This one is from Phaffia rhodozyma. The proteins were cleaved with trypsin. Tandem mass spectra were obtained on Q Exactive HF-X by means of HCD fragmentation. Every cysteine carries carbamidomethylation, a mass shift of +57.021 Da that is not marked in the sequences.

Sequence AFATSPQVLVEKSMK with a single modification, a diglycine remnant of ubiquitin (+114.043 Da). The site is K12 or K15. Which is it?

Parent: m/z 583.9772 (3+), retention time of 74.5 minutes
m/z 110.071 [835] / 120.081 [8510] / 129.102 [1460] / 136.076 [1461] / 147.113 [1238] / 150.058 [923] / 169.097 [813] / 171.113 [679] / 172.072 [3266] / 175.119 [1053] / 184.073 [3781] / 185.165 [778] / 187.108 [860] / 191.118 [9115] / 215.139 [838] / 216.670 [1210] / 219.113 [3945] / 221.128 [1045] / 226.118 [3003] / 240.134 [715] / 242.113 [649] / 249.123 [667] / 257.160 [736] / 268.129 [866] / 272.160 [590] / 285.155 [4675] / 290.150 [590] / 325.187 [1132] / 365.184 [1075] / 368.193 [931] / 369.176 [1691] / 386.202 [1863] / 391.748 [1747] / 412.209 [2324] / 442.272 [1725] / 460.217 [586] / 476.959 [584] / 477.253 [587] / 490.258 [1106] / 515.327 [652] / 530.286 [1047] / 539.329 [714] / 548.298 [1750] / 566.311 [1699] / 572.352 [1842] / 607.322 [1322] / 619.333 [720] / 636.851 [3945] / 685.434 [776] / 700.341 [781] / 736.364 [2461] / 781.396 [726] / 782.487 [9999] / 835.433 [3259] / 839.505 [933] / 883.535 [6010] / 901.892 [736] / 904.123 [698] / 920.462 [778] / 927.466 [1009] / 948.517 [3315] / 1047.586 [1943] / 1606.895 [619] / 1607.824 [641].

It sits on K12: AFATSPQVLVEK[GG]SMK. Judged by y1 at 147.113 and y3 at 365.184, the fit is to K12 and not to K15.

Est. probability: 0.99
Peak identities:
m/z 147.113: y1
m/z 365.184: y3
m/z 607.322: y4
m/z 736.364: y5
m/z 835.433: y6
m/z 948.517: y7
m/z 1047.586: y8
m/z 636.851: y10²⁺
m/z 219.113: b2
m/z 290.150: b3
m/z 129.102: y1-H2O
m/z 460.217: b5-H2O
m/z 191.118: a2
m/z 325.187: internal PQV
m/z 120.081: imm(F)
Probably co-isolated: NGITPLGGLVAR, charge 2, m/z 584.35; its peaks: b2 172.072, y1 175.119, b3 285.155, b4 386.202, y5 515.327, y6 572.352, y7 685.434, y8 782.487, y9 883.535